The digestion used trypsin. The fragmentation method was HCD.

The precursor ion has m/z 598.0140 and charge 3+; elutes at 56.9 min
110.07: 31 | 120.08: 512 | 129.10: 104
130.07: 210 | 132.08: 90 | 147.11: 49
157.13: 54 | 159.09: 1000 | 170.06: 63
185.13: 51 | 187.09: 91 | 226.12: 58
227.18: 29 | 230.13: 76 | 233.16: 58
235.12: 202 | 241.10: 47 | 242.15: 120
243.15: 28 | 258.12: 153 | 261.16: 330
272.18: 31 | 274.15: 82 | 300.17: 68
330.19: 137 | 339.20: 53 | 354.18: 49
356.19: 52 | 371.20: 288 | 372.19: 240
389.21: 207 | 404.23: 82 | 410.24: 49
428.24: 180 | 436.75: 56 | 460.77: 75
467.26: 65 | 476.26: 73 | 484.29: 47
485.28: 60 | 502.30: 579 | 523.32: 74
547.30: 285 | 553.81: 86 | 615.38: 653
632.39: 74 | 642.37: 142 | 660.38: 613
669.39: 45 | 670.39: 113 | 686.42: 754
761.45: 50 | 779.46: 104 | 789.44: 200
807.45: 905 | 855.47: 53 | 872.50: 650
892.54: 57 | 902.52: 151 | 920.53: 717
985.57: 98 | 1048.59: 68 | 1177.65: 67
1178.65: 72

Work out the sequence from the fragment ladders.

The precursor m/z of 598.0140 at charge 3+ translates to a neutral mass of 1791.020 Da.

The y ions, taken from the C-terminus, build up from water plus a proton (19.018):
y1 147.11: +128.09 = K
y2 261.16: +114.05 = N
y3 389.21: +128.05 = Q
y4 502.30: +113.09 = L/I
y5 615.38: +113.08 = L/I
y6 686.42: +71.04 = A
y7 872.50: +186.08 = W
y8 985.57: +113.07 = L/I
From the final y ion to the whole peptide (MH+): 806.46 = a gap, left open

Stepping through the b ions from the N-terminus, beginning from a proton (1.007):
b2 235.12: +234.11 = a gap that fits A + Y, or F + S, or H + P (order open)
b4 476.26: +241.14 = a gap that fits L/I + Q (order open)
b5 547.30: +71.04 = A
b6 660.38: +113.08 = L/I
b7 807.45: +147.07 = F
b8 920.53: +113.08 = L/I
b10 1177.65: +257.12 = a gap that fits A + W, or E + K, or E + Q (order open)

From these steps alone: {234.11}{241.14}ALFLWALLQNK. L = Leu or Ile.

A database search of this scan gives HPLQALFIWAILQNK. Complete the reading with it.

- HP: calculated 234.112, observed 234.11
- LQ: calculated 241.143, observed 241.14
Total: 1791.020 Da calculated, 1791.020 Da from the precursor.

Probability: 0.99
Annotation: imm H (110.07), imm F (120.08), y1-H2O (129.10), y1 (147.11), int(AL-CO) (157.13), imm W (159.09), int(AL) (185.13), int(IL) (227.18), int(WA-CO) (230.13), b2 (235.12), int(LQ) (242.15), y2-H2O (243.15), int(WA) (258.12), y2 (261.16), int(IW-CO) (272.18), b5++ (274.15), int(IW) (300.17), b3-H2O (330.19), int(PLQ) (339.20), int(LQN) (356.19), y3-H2O (371.20), y3-NH3 (372.19), y3 (389.21), b7++ (404.23), int(PLQA) (410.24), y7-NH3++ (428.24), y7++ (436.75), b8++ (460.77), b4 (476.26), int(IWAI) (484.29), y4-NH3 (485.28), y4 (502.30), int(PLQAL) (523.32), b5 (547.30), b9++ (553.81), y5 (615.38), a6 (632.39), b6-H2O (642.37), b6 (660.38), y6-NH3 (669.39), int(PLQALF) (670.39), y6 (686.42), y13++ (779.46), b7-H2O (789.44), b7 (807.45), y7-NH3 (855.47), y7 (872.50), a8 (892.54), b8-H2O (902.52), b8 (920.53), y8 (985.57), b10 (1177.65), b10 isotope (1178.65)